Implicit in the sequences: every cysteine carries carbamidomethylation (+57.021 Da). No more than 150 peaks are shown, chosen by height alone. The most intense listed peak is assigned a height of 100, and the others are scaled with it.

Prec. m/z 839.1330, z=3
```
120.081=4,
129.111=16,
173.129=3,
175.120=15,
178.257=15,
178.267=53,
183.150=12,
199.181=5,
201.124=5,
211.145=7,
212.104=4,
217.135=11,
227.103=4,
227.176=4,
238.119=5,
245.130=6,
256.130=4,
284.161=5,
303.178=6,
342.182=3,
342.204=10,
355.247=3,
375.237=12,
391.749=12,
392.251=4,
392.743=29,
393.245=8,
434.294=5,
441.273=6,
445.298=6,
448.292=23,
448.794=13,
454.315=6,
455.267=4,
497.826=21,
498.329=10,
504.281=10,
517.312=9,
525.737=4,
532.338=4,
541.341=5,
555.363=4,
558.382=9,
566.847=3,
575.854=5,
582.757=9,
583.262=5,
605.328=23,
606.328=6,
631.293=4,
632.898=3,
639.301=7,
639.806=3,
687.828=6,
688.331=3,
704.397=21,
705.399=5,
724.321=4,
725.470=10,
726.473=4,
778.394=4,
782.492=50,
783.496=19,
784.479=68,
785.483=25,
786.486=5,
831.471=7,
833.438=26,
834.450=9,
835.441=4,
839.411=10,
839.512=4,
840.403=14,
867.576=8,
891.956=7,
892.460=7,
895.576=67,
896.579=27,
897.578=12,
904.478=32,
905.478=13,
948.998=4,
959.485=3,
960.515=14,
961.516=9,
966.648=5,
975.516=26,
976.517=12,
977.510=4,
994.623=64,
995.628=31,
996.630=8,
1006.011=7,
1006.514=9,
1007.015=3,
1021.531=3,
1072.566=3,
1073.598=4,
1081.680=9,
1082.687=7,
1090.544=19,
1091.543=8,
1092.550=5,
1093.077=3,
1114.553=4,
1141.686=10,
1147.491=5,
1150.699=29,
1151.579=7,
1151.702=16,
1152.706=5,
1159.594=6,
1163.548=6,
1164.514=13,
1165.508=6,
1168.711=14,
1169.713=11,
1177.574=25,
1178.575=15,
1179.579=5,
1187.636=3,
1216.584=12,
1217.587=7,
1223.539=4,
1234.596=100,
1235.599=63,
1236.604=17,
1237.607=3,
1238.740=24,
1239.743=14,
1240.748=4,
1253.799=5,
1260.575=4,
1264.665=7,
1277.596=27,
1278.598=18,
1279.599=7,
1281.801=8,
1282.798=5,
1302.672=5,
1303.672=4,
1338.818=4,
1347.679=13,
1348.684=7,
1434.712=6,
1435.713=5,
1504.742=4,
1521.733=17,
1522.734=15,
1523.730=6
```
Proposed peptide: RVVVTGLGIVSSIGSDAAEVTESLR
Confidence: secure
Modifications: none
Chemical formula: C107H187N31O38
Calculated mass: 2514.3653 Da
Mass error: +4.7 ppm
Matched intensity: 55%
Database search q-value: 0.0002
Species: Rhizobium etli
Fragment annotation: y12 = 1234.596 | b9 = 895.576 | y12 isotope = 1235.599 | b8 = 782.492 | y8 = 904.478 | b12-H2O = 1150.699 | b9 isotope = 896.579 | y7 = 833.438 | y9 = 975.516 | y11 = 1177.574 | b9++ = 448.292 | y5 = 605.328 | y6 = 704.397 | b10++ = 497.826 | b8 isotope = 783.496 | y10 = 1090.544 | y15 = 1521.733 | y12 2nd isotope = 1236.604 | b12-H2O isotope = 1151.702 | y15 isotope = 1522.734 | y1 = 175.120 | y11 isotope = 1178.575 | b12 = 1168.711 | b9++ isotope = 448.794 | y8 isotope = 905.478 | y13 = 1347.679 | y9 isotope = 976.517 | b8++ = 391.749 | y12-H2O = 1216.584 | y3 = 375.237 | b9 2nd isotope = 897.578 | b12 isotope = 1169.713 | b10++ isotope = 498.329 | b7 = 725.470 | y4 = 504.281 | b11 = 1081.680 | y10 isotope = 1091.543 | b13 = 1281.801 | a9 = 867.576 | y13 isotope = 1348.684 | b11 isotope = 1082.687 | y12-H2O isotope = 1217.587 | y14 = 1434.712 | b4 = 454.315 | y5 isotope = 606.328 | y15 2nd isotope = 1523.730 | y6 isotope = 705.399 | b12-H2O++ = 575.854 | y11 2nd isotope = 1179.579 | b12-H2O 2nd isotope = 1152.706 | y14 isotope = 1435.713 | b11++ = 541.341 | b13 isotope = 1282.798 | y10 2nd isotope = 1092.550 | a13 = 1253.799 | internal VT = 201.124 | b2-NH3++ = 120.081 | b8++ isotope = 392.251 | b14 = 1338.818 | b5 = 555.363 | b7 isotope = 726.473 | b11-H2O++ = 532.338 | y22-NH3++ = 1072.566 | y12 3rd isotope = 1237.607 | b3 = 355.247 | internal VT-CO = 173.129

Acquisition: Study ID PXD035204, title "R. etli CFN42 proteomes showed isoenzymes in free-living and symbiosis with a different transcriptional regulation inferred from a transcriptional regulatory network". Sample species: Rhizobium etli CFN 42. Conditions of this sample: strain: CFN42; material: bacteroids from root nodules; setting: symbiosis with Phaseolus vulgaris; time: 18 days post-inoculation. Proteolytic enzyme: trypsin. Spectra were acquired by HCD fragmentation; the instrument was LTQ.